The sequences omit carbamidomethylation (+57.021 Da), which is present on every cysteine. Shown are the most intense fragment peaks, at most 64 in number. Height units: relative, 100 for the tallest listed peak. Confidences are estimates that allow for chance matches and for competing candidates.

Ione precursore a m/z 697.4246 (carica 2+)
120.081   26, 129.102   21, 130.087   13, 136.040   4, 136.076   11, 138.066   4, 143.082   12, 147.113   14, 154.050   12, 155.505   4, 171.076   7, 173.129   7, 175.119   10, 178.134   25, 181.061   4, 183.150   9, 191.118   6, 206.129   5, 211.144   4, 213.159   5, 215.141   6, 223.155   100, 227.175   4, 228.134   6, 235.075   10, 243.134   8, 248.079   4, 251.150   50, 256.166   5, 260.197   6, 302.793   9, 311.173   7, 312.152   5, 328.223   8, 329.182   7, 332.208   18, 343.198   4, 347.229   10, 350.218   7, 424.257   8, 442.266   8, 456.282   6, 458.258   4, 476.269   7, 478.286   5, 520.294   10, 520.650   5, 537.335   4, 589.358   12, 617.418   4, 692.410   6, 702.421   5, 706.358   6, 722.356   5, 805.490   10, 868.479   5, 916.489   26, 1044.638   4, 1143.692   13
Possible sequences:
* HIVQTLIIESLK (confidence 0.99)
Molecular formula: C64H112N16O18 | Share of listed intensity explained: 59% | Cleavages seen: 9 of 11 | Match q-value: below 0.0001 | Protein: Ribosomal RNA large subunit methyltransferase J (rlmJ, B4EZ76) | Location: 19-30 | Species: Proteus mirabilis | Order not fixed by the main ion series: H1-I2, T5-L6
Labelled peaks:
| m/z | ion |
|---|---|
| 147.113 | y1 |
| 260.197 | y2 |
| 347.229 | y3 |
| 476.269 | y4 |
| 589.358 | y5 |
| 1044.638 | y9 |
| 1143.692 | y10 |
| 251.150 | b2 |
| 350.218 | b3 |
| 478.286 | b4 |
| 692.410 | b6 |
| 805.490 | b7 |
| 129.102 | y1-H2O |
| 130.087 | y1-NH3 |
| 458.258 | y4-H2O |
| 332.208 | b3-H2O |
| 223.155 | a2 |
| 213.159 | int(IV) |
| 215.141 | int(TL) |
| 227.175 | int(LI) |
| 228.134 | int(VQ) |
| 243.134 | int(IE) |
| 311.173 | int(VQT-H2O) |
| 328.223 | int(TLI) |
| 329.182 | int(VQT) |
| 343.198 | int(QTL) |
| 442.266 | int(IVQT) |
| 456.282 | int(QTLI) |

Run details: Organisms in this study: Candida albicans and Proteus mirabilis HI4320. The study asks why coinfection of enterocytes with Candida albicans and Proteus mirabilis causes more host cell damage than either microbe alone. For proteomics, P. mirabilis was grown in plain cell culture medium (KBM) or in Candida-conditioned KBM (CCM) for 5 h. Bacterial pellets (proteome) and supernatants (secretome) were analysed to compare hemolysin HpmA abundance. Cleavage enzyme: trypsin. Instrument of acquisition: Q Exactive HF.